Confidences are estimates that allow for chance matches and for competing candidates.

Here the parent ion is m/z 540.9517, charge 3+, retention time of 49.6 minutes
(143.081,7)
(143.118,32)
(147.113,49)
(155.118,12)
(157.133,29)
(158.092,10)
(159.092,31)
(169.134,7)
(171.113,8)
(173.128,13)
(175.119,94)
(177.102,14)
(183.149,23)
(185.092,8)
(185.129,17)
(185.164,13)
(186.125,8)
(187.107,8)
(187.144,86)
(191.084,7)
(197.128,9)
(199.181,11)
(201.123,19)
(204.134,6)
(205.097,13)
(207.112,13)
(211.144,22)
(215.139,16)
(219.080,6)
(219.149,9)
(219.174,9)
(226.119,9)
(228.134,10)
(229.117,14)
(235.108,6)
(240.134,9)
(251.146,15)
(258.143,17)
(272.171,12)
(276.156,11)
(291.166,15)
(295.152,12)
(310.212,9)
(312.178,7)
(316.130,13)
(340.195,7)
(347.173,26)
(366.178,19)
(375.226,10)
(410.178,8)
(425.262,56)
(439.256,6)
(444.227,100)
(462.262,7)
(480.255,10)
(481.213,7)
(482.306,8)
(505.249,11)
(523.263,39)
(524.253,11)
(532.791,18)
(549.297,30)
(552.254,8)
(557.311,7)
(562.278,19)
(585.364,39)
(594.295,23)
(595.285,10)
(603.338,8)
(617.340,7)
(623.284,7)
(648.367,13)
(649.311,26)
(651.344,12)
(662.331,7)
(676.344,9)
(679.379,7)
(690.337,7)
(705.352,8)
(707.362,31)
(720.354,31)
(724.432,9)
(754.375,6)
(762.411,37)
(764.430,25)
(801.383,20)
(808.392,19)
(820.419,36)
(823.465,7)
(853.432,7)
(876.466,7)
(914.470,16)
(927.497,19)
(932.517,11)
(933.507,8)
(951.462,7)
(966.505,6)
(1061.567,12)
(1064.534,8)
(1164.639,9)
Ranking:
* IATGHNIIDELPPCK - very high
Modifications: none
Backbone bonds with an ion: 10 of 14
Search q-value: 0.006
From protein: Synaptophysin-like protein 1 (SYPL1, Q16563)
Location: 180-194
Species: Homo sapiens
Observed mass: 1619.833 Da
Peak annotations:
147.113 y1
347.173 y3
444.227 y4
557.311 y5
801.383 y7
914.470 y8
754.375 y14^2+
185.129 b2
480.255 b5
594.295 b6
1064.534 b10
524.253 b10-17^2+
157.133 a2

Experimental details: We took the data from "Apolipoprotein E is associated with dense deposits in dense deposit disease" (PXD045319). The sample analysed here came from Homo sapiens. The sample: material: laser-microdissected glomeruli (FFPE kidney biopsy); clinical group: dense deposit disease. Protease: trypsin.